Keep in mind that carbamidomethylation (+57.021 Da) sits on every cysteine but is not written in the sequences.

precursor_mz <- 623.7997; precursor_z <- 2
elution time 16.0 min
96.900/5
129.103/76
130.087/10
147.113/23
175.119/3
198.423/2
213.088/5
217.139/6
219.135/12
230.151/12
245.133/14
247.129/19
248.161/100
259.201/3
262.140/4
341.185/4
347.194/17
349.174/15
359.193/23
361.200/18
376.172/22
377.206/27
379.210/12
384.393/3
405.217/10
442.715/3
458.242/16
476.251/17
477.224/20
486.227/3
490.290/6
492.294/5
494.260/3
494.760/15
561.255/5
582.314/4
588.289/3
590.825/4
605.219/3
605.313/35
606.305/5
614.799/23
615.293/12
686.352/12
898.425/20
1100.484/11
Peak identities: 147.113 y1 +K, 262.140 y2 +D, 349.174 y3 +S, 561.255 y5 +PD, 494.760 y9++, 486.227 b4, 686.352 b6 +VT, 898.425 b8 +PD, 1100.484 b10 +SD, 129.103 y1-H2O, 130.087 y1-NH3, 614.799 precursor-H2O++, 615.293 precursor-NH3++
Top hit: EEARVTPDSDK - very strong, 99%
Modifications: none
Matched intensity: 34%
Backbone bonds with an ion: 6 of 10
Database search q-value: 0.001
Taxon: Mus musculus
Measured neutral mass: 1245.585 Da

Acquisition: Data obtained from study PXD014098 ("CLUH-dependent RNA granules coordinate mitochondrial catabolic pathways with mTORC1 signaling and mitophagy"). The sample is from Mus musculus. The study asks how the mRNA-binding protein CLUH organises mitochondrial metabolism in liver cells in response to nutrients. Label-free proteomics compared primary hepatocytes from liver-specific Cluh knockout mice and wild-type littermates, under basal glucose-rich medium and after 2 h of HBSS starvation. Digestion: trypsin. The instrument in this experiment was Q Exactive; ions were fragmented by HCD.